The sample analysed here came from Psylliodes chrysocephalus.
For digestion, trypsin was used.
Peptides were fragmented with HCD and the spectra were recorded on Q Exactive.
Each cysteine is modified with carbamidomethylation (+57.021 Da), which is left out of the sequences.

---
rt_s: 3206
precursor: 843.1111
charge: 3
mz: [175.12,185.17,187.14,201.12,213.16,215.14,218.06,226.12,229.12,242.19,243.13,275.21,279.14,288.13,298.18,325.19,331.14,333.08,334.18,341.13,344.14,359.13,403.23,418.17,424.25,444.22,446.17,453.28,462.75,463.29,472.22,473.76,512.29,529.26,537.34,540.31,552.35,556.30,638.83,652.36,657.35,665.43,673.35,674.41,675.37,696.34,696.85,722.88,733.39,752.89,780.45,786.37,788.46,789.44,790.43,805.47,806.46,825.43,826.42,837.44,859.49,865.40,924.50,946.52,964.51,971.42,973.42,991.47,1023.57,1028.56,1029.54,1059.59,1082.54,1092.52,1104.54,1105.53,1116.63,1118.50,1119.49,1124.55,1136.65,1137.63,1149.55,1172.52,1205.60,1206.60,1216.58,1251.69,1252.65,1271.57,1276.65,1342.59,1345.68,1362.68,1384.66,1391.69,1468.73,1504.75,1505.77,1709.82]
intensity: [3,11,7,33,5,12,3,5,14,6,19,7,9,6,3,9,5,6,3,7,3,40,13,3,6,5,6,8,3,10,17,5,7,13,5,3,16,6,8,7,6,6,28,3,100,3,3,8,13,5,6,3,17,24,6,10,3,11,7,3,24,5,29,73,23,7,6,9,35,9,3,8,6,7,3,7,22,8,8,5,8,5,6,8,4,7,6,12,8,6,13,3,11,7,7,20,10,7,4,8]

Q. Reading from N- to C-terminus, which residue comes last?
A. That is lysine (K).

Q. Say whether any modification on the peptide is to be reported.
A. No, nothing to report.

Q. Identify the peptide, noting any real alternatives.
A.
* GDWIKPGAVVIDCGISAIPDSTKK (prob. 99%)

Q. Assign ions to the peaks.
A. VI-CO internal = 185.17 | IS internal = 201.12 | VI internal = 213.16 | CG internal = 218.06 | PGA internal = 226.12 | ID internal = 229.12 | IK internal = 242.19 | y2 = 275.21 | PGAV internal = 325.19 | a3 = 331.14 | DCG internal = 333.08 | b3-H2O = 341.13 | b3 = 359.13 | CGIS internal = 418.17 | PGAVV internal = 424.25 | a4 = 444.22 | IDCG internal = 446.17 | b9++ = 462.75 | y4 = 463.29 | b4 = 472.22 | y9++ = 473.76 | b10++ = 512.29 | PDSTK internal = 529.26 | PGAVVI internal = 537.34 | y12++ = 638.83 | y6-H2O = 657.35 | y6 = 675.37 | y13++ = 696.34 | y13++ 13C = 696.85 | y14++ = 752.89 | y7 = 788.46 | b8 = 825.43 | b16-NH3++ = 826.42 | p-NH3+++ = 837.44 | y8 = 859.49 | b9 = 924.50 | y9 = 946.52 | y19++ = 964.51 | b10 = 1023.57 | y20++ = 1028.56 | y10 = 1059.59 | y11 = 1116.63 | b11 = 1136.65 | b12 = 1251.69 | y12 = 1276.65 | y13 = 1391.69 | b14 = 1468.73 | y14 = 1504.75

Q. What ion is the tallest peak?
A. At m/z 675.37 the ion is y6, which denotes the last 6 residues (PDSTKK), charge 1+.